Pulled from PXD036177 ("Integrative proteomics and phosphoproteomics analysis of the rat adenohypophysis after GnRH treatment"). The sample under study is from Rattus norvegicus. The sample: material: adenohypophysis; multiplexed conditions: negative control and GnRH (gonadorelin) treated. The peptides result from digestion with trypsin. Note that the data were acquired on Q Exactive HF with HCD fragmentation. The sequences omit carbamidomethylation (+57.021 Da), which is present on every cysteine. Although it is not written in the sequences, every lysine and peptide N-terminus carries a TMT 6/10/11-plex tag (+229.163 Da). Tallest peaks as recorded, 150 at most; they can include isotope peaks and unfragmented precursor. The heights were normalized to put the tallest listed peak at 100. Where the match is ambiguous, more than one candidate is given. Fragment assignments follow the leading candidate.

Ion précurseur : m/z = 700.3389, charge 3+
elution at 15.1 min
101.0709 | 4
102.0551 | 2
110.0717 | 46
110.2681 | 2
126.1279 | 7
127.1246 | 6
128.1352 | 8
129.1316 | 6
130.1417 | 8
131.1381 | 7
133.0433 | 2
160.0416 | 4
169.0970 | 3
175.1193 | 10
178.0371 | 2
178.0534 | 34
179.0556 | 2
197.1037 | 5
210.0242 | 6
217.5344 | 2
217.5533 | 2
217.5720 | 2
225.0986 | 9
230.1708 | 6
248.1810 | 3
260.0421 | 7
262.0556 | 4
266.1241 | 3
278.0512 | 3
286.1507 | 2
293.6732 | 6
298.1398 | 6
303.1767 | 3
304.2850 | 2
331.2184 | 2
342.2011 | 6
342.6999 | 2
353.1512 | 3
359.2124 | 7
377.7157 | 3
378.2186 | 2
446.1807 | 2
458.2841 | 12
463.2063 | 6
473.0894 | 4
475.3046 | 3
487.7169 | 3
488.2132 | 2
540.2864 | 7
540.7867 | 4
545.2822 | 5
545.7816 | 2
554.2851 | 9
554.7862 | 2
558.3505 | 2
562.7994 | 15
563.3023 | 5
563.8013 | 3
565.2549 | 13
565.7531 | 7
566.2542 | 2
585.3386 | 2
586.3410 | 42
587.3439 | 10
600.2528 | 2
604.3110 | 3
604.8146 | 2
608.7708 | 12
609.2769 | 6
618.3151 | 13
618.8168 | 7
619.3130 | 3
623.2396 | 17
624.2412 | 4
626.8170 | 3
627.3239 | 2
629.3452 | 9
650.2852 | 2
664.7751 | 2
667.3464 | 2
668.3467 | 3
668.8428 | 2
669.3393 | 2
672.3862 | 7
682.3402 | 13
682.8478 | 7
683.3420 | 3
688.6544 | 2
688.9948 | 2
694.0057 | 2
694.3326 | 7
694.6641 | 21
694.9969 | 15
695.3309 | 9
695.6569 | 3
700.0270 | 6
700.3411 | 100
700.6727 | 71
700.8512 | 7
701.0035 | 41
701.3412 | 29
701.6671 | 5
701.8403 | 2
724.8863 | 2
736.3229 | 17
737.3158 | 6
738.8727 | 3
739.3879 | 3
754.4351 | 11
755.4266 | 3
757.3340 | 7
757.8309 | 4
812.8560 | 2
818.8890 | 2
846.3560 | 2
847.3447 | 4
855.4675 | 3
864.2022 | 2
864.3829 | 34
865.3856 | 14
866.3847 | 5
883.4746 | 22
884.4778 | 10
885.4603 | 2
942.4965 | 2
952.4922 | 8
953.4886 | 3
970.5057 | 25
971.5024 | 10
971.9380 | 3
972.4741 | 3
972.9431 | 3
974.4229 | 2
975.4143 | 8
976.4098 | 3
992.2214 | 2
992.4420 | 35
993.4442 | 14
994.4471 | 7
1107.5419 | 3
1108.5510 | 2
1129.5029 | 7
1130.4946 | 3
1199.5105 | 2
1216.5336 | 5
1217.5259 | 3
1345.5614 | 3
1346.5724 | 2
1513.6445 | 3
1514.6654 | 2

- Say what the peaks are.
  175.1193 is y1 +R | 303.1767 is y2 +Q | 463.2063 is y3 +C | 623.2396 is y4 +C | 736.3229 is y5 +L | 864.3829 is y6 +Q | 992.4420 is y7 +Q | 1129.5029 is y8 +H | 565.2549 is y8^2+ | 1216.5336 is y9 +S | 608.7708 is y9^2+ | 1345.5614 is y10 +E | 1513.6445 is y12 +PA | 757.3340 is y12^2+ | 359.2124 is b1 +E | 458.2841 is b2 +V | 586.3410 is b3 +Q | 754.4351 is b5 +PA | 883.4746 is b6 +E | 970.5057 is b7 +S | 554.2851 is b8^2+ +H | 618.3151 is b9^2+ +Q | 682.3402 is b10^2+ +Q | 286.1507 is y2-NH3 | 446.1807 is y3-NH3 | 847.3447 is y6-NH3 | 975.4143 is y7-NH3 | 1199.5105 is y9-NH3 | 600.2528 is y9-NH3^2+ | 664.7751 is y10-NH3^2+ | 812.8560 is y13-NH3^2+ | 952.4922 is b7-H2O | 545.2822 is b8-H2O^2+ | 331.2184 is a1 | 558.3505 is a3 | 694.3326 is precursor-H2O^3+ | 694.6641 is precursor-NH3^3+ | 700.3411 is precursor^3+ | 169.0970 is internal PA | 197.1037 is internal SH-CO | 225.0986 is internal SH | 266.1241 is internal HQ | 298.1398 is internal PAE | 650.2852 is internal PAESHQ | 101.0709 is Q immonium | 102.0551 is E immonium | 110.0717 is H immonium | 133.0433 is C(cam) immonium | 230.1708 is intact tag | 126.1279 is tag reporter | 127.1246 is tag reporter | 128.1352 is tag reporter | 129.1316 is tag reporter | 130.1417 is tag reporter | 131.1381 is tag reporter | 545.7816 is b8-H2O^2+ iso1 | 554.7862 is b8^2+ iso1 | 565.7531 is y8^2+ iso1 | 566.2542 is y8^2+ iso2 | 587.3439 is b3 iso1 | 609.2769 is y9^2+ iso1 | 618.8168 is b9^2+ iso1 | 619.3130 is b9^2+ iso2 | 624.2412 is y4 iso1 | 682.8478 is b10^2+ iso1 | 694.9969 is precursor-NH3^3+ iso1 | 695.3309 is precursor-NH3^3+ iso2 | 700.6727 is precursor^3+ iso1 | 701.0035 is precursor^3+ iso2 | 701.3412 is precursor^3+ iso3 | 757.8309 is y12^2+ iso1 | 865.3856 is y6 iso1 | 866.3847 is y6 iso2 | 884.4778 is b6 iso1 | 953.4886 is b7-H2O iso1 | 971.5024 is b7 iso1 | 976.4098 is y7-NH3 iso1 | 993.4442 is y7 iso1 | 994.4471 is y7 iso2 | 1346.5724 is y10 iso1

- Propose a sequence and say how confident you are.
  EVQPAESHQQLCCQR (almost certain)

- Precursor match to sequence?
  Taking 700.3368 as the calculated m/z, the error equals +2.9 ppm.

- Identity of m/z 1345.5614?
  m/z 1345.5614 corresponds to y10, i.e. the last 10 residues (ESHQQLCCQR), charge 1+.

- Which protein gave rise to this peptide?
  Sorting nexin (Snx32, F1LU14), residues 341 to 355 (not unique: other genes encoding it, 1).